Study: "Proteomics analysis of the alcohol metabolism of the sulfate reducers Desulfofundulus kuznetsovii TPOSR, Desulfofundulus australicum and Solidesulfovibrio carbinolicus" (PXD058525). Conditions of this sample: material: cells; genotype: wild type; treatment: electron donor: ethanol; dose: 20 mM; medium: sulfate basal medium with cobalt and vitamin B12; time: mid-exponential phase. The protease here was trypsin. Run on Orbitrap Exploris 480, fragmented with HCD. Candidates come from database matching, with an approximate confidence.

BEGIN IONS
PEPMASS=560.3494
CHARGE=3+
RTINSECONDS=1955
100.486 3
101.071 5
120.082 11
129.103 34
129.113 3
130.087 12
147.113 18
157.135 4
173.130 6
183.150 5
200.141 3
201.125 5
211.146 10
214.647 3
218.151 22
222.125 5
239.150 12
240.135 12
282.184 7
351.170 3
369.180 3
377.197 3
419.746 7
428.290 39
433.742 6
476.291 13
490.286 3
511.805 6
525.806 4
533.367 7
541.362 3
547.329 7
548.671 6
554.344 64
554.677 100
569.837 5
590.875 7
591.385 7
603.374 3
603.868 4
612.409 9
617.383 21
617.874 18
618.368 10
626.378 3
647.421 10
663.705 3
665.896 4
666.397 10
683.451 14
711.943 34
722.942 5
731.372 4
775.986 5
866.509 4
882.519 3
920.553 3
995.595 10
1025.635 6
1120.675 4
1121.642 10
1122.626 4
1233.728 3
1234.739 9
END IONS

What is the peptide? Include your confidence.
QKELDRLLAAIPLAK (0.99)

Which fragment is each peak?
a(1) at 101.071 | b(2)-H2O++ at 120.082 | y(1)-H2O at 129.103 | imm(R) at 129.113 | y(1)-NH3 at 130.087 | y(1) at 147.113 | int. IP-CO at 183.150 | y(2)-H2O at 200.141 | y(2)-NH3 at 201.125 | int. IP at 211.146 | y(4)++ at 214.647 | y(2) at 218.151 | b(2)-H2O at 239.150 | b(2)-NH3 at 240.135 | int. AIP at 282.184 | b(3)-NH3 at 369.180 | b(6)-NH3++ at 377.197 | y(4) at 428.290 | b(7)-NH3++ at 433.742 | b(8)-NH3++ at 490.286 | b(9)-NH3++ at 525.806 | y(10)++ at 533.367 | precursor-H2O+++ at 554.344 | precursor-NH3+++ at 554.677 | b(10)++ at 569.837 | y(11)++ at 590.875 | y(6) at 612.409 | b(11)-H2O++ at 617.383 | b(11)-NH3++ at 617.874 | b(11)++ at 626.378 | y(12)++ at 647.421 | b(12)-H2O++ at 665.896 | b(12)-NH3++ at 666.397 | y(7) at 683.451 | y(13)++ at 711.943 | b(13)-NH3++ at 722.942 | y(14)++ at 775.986 | b(10)-NH3 at 1121.642 | b(11)-H2O at 1233.728 | b(11)-NH3 at 1234.739

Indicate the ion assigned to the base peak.
The peak at m/z 554.677 comes from precursor-NH3+++, that is, the whole peptide after loss of ammonia.

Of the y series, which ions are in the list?
y1, y2, y4, y6, y7, y10, y11, y12, y13 and y14.